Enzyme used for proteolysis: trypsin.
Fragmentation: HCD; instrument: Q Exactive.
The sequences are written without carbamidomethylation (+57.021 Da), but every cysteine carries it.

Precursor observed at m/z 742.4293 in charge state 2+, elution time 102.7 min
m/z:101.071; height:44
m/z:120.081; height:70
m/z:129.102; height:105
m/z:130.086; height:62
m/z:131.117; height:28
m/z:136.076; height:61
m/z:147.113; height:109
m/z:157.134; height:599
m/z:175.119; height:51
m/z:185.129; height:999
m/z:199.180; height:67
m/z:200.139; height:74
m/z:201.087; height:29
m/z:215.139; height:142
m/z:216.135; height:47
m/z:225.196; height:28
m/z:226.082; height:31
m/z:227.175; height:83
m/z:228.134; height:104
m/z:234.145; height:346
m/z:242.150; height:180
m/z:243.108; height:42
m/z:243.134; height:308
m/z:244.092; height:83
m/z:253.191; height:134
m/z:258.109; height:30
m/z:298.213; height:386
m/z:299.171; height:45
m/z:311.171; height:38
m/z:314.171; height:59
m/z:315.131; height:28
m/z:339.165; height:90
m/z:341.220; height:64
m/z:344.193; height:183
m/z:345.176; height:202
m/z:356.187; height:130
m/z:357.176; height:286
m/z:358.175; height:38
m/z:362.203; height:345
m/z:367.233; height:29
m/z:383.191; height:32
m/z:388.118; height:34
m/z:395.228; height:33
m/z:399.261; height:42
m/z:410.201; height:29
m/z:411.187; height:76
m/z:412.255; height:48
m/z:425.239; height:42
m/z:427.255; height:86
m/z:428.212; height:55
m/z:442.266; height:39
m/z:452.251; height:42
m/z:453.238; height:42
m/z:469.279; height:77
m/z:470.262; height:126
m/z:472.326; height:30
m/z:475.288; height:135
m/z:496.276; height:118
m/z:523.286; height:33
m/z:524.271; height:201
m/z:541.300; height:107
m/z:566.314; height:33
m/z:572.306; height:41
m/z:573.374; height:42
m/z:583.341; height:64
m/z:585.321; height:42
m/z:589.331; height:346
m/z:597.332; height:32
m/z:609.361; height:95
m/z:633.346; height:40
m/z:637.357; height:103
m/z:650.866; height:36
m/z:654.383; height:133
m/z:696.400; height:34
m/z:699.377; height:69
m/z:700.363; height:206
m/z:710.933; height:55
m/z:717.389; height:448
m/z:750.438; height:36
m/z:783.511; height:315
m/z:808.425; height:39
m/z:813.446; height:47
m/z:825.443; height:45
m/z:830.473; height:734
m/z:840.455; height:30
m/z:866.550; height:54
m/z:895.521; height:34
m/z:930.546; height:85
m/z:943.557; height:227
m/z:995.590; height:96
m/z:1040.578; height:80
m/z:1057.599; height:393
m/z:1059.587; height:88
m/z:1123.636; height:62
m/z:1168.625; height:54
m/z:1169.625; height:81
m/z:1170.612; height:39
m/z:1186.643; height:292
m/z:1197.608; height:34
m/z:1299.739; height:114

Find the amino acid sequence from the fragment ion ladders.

Precursor: m/z 742.4293; charge: 2+; neutral mass: 1482.844 Da.

Starting from water plus a proton (19.018), the y series reads from the C-terminus:
y1 147.113: +128.095 = K
y2 234.145: +87.032 = S
y3 362.203: +128.058 = Q
y4 475.288: +113.085 = L/I
y5 589.331: +114.043 = N
y6 717.389: +128.058 = Q
y7 830.473: +113.084 = L/I
y8 943.557: +113.084 = L/I
y9 1057.599: +114.042 = N
y10 1186.643: +129.044 = E
From the final y ion to the whole peptide (MH+): 297.21 = residues not identified by this step

Series: b; read from: N-terminus; start: a proton (1.007):
b2 185.129: +184.122 = maybe A + L/I; order not shown
b3 298.213: +113.084 = L/I
b4 427.255: +129.042 = E
b5 541.300: +114.045 = N
b6 654.383: +113.083 = L/I
b8 895.521: +241.138 = maybe L/I + Q; order not shown

Together the steps give (184.122 Da)LENLLQNLQSK, with each open stretch written as its mass. L = Leu or Ile.

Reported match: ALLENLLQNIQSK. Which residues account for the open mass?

184.122 = AL (calculated 184.121)
Calculated mass 1482.841 Da; observed 1482.844 Da.

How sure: 0.99
Assigned peaks: 101.071 immonium Q; 129.102 y1-H2O; 130.086 y1-NH3; 147.113 y1; 157.134 a2; 185.129 b2; 199.180 LL-CO internal; 200.139 NL-CO internal; 215.139 LE-CO internal; 216.135 y2-H2O; 226.082 EN-H2O internal; 227.175 LL internal; 228.134 NL internal; 234.145 y2; 242.150 LQ internal; 243.108 QN internal; 243.134 LE internal; 244.092 EN internal; 298.213 b3; 339.165 LEN-H2O internal; 341.220 NLL internal; 344.193 y3-H2O; 345.176 y3-NH3; 357.176 LEN internal; 362.203 y3; 399.261 a4; 427.255 b4; 469.279 NLLQ internal; 470.262 LLEN internal; 475.288 y4; 523.286 b5-H2O; 524.271 b5-NH3; 541.300 b5; 572.306 y5-NH3; 589.331 y5; 637.357 b6-NH3; 654.383 b6; 699.377 y6-H2O; 700.363 y6-NH3; 717.389 y6; 750.438 b7-NH3; 813.446 y7-NH3; 830.473 y7; 895.521 b8; 943.557 y8; 1040.578 y9-NH3; 1057.599 y9; 1168.625 y10-H2O; 1169.625 y10-NH3; 1186.643 y10